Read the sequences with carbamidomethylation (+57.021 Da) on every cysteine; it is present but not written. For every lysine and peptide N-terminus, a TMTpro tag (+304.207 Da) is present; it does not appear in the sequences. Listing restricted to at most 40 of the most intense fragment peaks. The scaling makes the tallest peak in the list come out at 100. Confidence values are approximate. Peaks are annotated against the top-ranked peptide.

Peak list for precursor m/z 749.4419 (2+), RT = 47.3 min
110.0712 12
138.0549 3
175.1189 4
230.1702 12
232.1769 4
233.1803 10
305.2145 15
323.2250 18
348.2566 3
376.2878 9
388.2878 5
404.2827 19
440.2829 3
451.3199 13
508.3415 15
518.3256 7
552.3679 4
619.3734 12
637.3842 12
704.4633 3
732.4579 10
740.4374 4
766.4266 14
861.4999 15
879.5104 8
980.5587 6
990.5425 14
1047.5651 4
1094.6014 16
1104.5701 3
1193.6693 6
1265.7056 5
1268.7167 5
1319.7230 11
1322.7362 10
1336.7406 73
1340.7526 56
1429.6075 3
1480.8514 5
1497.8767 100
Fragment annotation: 451.3199: y1, 508.3415: y2, 637.3842: y3, 766.4266: y4, 879.5104: y5, 980.5587: y6, 1094.6014: y7, 404.2827: b1, 518.3256: b2, 619.3734: b3, 732.4579: b4, 861.4999: b5, 990.5425: b6, 1047.5651: b7, 376.2878: a1, 704.4633: a4, 740.4374: precursor-H2O++, 1497.8767: precursor, 305.2145: tag ion
First choice: VNTLEEGK (confidence 99%)
Modified residues: only the fixed ones
Precursor mass error: -0.2 ppm
Intensity explained: 54%
Source protein: Neuronal pentraxin-1 (Nptx1, P47971)
Residues: 181-188
Species: Rattus norvegicus
Neutral mass: 1496.869 Da

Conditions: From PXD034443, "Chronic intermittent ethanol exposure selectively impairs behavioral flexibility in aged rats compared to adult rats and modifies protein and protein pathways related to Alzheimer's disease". Sample from Rattus norvegicus. The sample: material: hippocampus; time: aged (70 weeks old at start); tmt mix: ethanol gavage and water gavage rats; fraction: 24. Digestion of the proteins employed trypsin. Analysis was carried out on Q Exactive HF.